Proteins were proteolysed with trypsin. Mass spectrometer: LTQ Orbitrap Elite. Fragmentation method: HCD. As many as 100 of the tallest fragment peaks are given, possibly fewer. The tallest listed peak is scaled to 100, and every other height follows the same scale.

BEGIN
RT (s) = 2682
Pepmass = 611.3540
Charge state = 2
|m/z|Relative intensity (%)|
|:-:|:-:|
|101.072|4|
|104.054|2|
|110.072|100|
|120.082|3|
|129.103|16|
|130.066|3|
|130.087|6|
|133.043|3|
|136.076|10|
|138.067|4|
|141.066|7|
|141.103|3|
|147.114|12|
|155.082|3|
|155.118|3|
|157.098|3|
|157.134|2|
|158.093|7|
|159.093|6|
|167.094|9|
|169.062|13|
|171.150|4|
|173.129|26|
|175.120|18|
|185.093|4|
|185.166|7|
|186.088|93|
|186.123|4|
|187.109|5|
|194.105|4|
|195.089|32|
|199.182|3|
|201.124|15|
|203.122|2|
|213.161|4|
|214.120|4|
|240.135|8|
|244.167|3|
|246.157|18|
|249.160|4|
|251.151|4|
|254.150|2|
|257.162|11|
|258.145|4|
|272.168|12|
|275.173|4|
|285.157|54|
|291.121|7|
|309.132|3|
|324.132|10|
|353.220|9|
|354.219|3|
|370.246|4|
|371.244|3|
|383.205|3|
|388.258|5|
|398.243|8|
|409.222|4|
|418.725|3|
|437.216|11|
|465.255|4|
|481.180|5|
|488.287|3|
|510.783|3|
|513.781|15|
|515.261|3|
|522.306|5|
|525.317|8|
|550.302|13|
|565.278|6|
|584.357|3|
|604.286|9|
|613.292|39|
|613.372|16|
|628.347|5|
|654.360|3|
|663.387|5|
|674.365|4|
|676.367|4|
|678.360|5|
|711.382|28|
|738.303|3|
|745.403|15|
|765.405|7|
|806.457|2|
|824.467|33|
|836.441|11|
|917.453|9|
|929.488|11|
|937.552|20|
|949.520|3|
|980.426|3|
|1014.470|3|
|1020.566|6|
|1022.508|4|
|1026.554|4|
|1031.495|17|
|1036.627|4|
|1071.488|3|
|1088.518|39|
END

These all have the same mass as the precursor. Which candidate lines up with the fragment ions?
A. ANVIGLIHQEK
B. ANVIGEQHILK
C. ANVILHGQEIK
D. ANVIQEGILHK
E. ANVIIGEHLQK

Candidate E: ANVIIGEHLQK. The b and y ion matches total 8 for A, 7 for B, 8 for C, 7 for D and 12 for E.

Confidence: 99%
Assignments:
y1 147.114
y2 275.173
y3 388.258
y4 525.317
y5 654.360
y6 711.382
y7 824.467
y8 937.552
y9 1036.627
b2 186.088
b3 285.157
b4 398.243
y1-18 129.103
y1-17 130.087
y2-17 258.145
y3-18 370.246
y7-18 806.457
b2-17 169.062
a2 158.093
a3 257.162
int VI-28 185.166
int NV-28 186.123
int VI 213.161
int NV 214.120
int HL 251.151
int GEH 324.132
int IGEH 437.216
imm Q 101.072
imm H 110.072